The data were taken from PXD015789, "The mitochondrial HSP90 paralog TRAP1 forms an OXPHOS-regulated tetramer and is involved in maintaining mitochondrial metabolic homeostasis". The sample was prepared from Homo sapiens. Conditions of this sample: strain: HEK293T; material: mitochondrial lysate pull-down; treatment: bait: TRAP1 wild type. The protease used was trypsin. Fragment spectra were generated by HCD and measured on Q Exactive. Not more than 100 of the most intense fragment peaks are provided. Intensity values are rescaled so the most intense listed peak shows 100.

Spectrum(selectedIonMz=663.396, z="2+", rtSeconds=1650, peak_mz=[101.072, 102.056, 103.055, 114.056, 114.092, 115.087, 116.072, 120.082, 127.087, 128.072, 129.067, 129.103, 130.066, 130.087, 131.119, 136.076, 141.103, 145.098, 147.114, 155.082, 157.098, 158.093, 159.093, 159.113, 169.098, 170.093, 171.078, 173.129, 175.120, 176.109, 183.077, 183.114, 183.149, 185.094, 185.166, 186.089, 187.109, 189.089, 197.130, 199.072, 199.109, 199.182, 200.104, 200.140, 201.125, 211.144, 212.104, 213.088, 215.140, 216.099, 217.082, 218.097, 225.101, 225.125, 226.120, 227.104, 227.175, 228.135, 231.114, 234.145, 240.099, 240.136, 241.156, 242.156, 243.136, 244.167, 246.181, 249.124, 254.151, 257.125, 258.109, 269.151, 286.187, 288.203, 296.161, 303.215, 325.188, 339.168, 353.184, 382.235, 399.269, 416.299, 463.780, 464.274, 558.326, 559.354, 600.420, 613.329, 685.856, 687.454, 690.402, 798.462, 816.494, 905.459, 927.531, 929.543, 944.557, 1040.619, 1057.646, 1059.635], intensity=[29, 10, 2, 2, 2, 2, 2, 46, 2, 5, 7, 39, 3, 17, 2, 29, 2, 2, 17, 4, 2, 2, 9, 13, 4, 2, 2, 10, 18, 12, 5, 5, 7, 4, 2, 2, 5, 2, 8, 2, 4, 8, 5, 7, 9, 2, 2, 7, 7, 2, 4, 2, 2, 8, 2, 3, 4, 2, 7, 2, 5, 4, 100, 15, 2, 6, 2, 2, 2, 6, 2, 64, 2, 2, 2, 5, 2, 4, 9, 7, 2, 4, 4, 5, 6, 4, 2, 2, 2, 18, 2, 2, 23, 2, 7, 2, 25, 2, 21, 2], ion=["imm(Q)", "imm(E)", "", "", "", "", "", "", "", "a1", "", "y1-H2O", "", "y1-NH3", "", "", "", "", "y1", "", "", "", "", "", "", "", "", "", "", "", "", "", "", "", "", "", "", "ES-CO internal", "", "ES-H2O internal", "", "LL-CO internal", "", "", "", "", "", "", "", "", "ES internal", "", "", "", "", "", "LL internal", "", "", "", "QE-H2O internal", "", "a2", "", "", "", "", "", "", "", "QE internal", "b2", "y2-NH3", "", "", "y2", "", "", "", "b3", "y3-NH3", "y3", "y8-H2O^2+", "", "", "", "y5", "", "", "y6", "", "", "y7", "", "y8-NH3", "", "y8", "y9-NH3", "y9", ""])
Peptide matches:
#1 (+26.02)-ELLQESALIRK	85%
Modifications: an acetaldehyde adduct on the N-terminus
Theoretical neutral mass: 1324.7715 Da
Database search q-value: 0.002
Protein match: Heat shock protein 75 kDa, mitochondrial (TRAP1, Q12931)
Protein positions: 403-413
Measured neutral mass: 1324.777 Da
Residues whose order the peaks leave open: E1-L2, A7-L8